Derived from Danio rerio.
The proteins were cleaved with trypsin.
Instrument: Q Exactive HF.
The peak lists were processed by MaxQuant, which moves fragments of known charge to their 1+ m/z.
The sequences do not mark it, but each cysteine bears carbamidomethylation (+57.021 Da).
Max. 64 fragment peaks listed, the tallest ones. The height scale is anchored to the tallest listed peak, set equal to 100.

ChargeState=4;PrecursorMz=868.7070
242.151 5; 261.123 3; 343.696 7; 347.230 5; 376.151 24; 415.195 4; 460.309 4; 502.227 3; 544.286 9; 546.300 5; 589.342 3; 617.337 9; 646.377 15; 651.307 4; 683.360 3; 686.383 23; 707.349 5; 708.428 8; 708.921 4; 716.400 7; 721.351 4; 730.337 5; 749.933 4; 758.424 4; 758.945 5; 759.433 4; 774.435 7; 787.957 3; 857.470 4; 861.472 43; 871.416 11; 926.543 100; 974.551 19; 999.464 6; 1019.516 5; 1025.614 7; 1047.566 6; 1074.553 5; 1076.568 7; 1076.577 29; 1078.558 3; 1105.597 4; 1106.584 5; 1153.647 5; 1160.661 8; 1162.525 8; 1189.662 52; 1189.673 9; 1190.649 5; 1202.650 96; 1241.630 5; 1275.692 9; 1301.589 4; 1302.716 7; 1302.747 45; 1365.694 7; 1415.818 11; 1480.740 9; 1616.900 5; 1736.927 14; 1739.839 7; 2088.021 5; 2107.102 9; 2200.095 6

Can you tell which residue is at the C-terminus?
Lysine [K].

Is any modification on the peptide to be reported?
No, none.

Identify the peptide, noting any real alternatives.
TGHKPELLEALLITTNPYDYPMISQGEITVK 99%

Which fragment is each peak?
261.123	int. PY
347.230	y3
376.151	int. PYD
460.309	y4
646.377	y6
683.360	y12^2
708.428	b13^2
749.933	b14-H2O^2
758.945	b14^2
774.435	y7
861.472	y8
974.551	y9
1076.577	b10
1105.597	y10
1189.662	b11
1202.650	y11
1302.747	b12
1365.694	y12
1415.818	b13
1480.740	y13
2107.102	b19

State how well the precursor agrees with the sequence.
From the calculated m/z, 868.7075, an error of -0.5 ppm follows.

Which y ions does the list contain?
y3, y4, y6, y7, y8, y9, y10, y11, y12 and y13.

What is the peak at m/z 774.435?
m/z 774.435 is due to y7, that is, the last 7 residues (QGEITVK), charge 1+.